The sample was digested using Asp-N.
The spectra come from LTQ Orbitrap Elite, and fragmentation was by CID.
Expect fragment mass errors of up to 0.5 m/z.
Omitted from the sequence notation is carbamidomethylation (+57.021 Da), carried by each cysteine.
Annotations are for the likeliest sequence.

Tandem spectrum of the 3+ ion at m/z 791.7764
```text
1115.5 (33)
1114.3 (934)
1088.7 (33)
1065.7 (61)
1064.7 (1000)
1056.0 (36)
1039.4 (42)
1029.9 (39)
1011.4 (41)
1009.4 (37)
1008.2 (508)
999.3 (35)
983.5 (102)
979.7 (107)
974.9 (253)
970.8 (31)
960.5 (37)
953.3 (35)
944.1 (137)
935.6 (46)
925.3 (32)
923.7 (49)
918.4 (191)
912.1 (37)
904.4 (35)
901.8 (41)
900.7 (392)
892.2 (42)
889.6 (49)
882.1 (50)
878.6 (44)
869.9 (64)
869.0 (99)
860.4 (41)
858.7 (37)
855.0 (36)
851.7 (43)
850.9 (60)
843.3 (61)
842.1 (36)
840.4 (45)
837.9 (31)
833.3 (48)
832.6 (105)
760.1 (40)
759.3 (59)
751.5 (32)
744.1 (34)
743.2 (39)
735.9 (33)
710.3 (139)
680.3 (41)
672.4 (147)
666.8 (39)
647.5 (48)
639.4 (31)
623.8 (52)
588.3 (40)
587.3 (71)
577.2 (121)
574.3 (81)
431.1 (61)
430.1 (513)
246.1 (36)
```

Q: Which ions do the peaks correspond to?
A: 246.1: y2+, 574.3: y6+, 858.7: y16++, 680.3: b12++, 944.1: b17++, 979.7: b18++, 1008.2: b19++, 1064.7: b20++, 710.3: b20+++, 1114.3: b21++, 900.7: b16++ or y9+

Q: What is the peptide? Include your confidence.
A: DRIGESKYLLALNNLVSAGIVQ, probability 99%